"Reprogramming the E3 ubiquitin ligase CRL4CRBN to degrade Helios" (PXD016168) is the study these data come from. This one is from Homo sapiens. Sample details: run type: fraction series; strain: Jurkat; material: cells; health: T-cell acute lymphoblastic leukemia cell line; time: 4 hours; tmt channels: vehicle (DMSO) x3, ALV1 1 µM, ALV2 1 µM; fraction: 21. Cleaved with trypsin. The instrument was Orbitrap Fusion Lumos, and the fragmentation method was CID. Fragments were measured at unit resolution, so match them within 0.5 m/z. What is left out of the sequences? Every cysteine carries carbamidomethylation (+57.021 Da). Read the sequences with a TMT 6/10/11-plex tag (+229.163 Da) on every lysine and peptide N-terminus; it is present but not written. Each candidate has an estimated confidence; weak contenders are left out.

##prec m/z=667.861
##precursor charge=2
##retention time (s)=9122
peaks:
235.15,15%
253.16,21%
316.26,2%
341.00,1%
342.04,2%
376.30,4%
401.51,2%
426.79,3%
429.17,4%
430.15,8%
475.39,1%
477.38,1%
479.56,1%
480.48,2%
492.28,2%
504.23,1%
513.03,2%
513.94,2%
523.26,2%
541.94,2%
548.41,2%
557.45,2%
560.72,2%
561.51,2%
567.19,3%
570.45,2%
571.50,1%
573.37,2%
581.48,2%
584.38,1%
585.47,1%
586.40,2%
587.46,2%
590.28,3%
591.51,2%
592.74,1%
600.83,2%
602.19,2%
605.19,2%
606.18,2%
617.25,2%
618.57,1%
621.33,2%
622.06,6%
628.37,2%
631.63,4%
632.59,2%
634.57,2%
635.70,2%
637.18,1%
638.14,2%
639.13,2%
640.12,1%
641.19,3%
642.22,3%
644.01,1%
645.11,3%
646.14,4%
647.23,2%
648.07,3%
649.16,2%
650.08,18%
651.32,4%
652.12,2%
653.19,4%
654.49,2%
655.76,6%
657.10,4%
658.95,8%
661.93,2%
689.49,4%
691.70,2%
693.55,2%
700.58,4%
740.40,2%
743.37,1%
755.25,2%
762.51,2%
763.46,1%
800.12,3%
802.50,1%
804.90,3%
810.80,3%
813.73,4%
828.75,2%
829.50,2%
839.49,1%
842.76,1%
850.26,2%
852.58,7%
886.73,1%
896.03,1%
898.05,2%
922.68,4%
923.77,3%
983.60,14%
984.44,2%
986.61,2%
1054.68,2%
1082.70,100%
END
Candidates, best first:
#1 IFAQYMVPH (95%)
Mods: only the fixed ones; Chemical formula: C61[13C]4H96N13[15N]O14S; Theoretical neutral mass: 1333.7056 Da; Protein: Sister chromatid cohesion protein PDS5 homolog B (PDS5B, Q9NTI5); Position in protein: 458-466; Species: Homo sapiens; Stretches of unproven order: I1-Q4, P8-H9
Peaks accounted for: 253.16 (y2); 689.49 (b4); 852.58 (b5); 983.60 (b6); 1082.70 (b7); 235.15 (y2-H2O); 1054.68 (a7); 658.95 (precursor-H2O 2+); 984.44 (b6 M+1)